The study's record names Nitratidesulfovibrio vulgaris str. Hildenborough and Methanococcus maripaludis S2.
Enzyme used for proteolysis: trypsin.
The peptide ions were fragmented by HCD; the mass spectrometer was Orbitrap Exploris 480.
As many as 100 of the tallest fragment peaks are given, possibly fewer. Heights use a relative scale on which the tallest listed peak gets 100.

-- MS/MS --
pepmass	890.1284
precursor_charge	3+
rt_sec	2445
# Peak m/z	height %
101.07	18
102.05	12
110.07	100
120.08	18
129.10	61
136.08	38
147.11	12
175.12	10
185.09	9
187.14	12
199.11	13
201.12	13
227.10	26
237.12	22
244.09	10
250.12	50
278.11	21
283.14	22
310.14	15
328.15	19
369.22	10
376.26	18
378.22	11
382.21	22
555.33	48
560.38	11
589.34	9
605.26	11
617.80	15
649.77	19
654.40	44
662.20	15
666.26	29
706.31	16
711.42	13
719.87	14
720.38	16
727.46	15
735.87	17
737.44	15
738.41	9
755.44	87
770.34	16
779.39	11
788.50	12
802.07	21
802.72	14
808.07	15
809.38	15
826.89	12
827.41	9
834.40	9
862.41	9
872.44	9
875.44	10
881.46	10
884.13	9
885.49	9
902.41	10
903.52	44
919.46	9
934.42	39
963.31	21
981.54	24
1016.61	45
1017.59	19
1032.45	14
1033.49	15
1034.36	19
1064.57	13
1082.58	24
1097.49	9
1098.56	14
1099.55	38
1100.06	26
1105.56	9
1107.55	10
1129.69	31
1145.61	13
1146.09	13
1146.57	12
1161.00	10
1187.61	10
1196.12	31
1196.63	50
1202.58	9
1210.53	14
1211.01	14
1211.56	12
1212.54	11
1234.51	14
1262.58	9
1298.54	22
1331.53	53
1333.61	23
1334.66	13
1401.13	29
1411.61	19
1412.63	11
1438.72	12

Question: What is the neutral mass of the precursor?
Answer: The expression (m/z − 1.00728) × 3 evaluates to 2667.363 Da.

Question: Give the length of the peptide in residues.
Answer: 22 residues long.

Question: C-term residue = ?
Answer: Lysine, i.e. K.

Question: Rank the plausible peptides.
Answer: NYTNEFRDEELQLIDDLAITKK, probability 99%

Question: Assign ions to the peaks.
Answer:
y1 +K	147.11
y3 +TK	376.26
y5 +AI	560.38
y7 +DL	788.50
y8 +D	903.52
y9 +I	1016.61
y10 +L	1129.69
y19^2	1145.61
y20^2 +T	1196.12
b2 +NY	278.11
b10	1298.54
b10^2	649.77
b11 +L	1411.61
b11^2	706.31
b12^2 +Q	770.34
b13^2 +L	826.89
y1-H2O	129.10
y20-NH3^2	1187.61
a2	250.12
parent-H2O^3	884.13
immonium Q	101.07
immonium E	102.05
immonium F	120.08
immonium Y	136.08
y20^2+i	1196.63

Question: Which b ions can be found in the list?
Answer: b2, b10, b11, b12 and b13.

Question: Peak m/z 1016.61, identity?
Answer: The peak at m/z 1016.61 comes from y9, that is, the last 9 residues (IDDLAITKK), charge 1+.